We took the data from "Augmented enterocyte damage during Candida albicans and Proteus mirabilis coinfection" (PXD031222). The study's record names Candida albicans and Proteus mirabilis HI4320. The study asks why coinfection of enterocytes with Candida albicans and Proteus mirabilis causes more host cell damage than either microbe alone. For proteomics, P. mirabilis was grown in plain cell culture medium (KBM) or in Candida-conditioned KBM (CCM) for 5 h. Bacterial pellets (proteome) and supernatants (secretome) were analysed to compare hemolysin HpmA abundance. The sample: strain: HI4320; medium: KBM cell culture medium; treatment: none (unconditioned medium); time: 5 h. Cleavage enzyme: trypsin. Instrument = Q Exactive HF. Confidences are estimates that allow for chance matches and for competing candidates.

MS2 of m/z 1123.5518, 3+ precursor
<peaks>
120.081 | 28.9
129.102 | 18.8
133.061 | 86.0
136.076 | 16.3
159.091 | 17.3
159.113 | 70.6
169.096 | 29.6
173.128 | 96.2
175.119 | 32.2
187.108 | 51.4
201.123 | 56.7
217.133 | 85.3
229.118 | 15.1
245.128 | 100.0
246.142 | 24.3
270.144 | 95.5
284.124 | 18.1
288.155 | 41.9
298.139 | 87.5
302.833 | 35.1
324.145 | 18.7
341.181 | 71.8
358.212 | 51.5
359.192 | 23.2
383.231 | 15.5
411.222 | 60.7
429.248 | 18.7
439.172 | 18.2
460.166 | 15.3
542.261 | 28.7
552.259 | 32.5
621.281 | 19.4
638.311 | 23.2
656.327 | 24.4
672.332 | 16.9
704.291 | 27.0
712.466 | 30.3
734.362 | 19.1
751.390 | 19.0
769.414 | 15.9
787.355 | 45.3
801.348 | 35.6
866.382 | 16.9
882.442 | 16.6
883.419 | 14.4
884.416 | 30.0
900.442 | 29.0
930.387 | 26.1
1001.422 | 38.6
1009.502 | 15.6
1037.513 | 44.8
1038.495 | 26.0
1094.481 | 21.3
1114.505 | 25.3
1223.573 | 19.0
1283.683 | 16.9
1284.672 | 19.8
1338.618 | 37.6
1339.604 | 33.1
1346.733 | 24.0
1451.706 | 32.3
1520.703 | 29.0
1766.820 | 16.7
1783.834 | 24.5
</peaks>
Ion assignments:
mz,ion
270.144,b3-H2O
298.139,int PAE
133.061,y1
341.181,b4-H2O
159.113,a2
411.222,int PAEI
358.212,int IPF
187.108,b2
288.155,b3
1338.618,y11-NH3
552.259,int DIHW
884.416,y7
169.096,b2-H2O
900.442,b9
120.081,imm. F
542.261,int PAEIM
1783.834,y15
656.327,b7
246.142,y2
359.192,b4
638.311,b7-H2O
621.281,y10²⁺
751.390,b8-H2O
1223.573,y10-H2O
429.248,int PFLA
439.172,int HWD
159.091,imm. W
672.332,int PFLANE
1766.820,y15-NH3
882.442,b9-H2O
769.414,b8
229.118,y2-NH3
883.419,y15-H2O²⁺
ID: SVTAPAEIMSGDEALIPFLANEDIHWDISIN [very likely, 90%]
Mods: none; Calculated mass: 3367.6282 Da; Error: +1.6 ppm; Explained intensity: 53%; Observed mass: 3367.634 Da; Order not shown by the fragments: S1-V2, P5-E7, S10-I16, P17-N21, E22-I24, H25-S29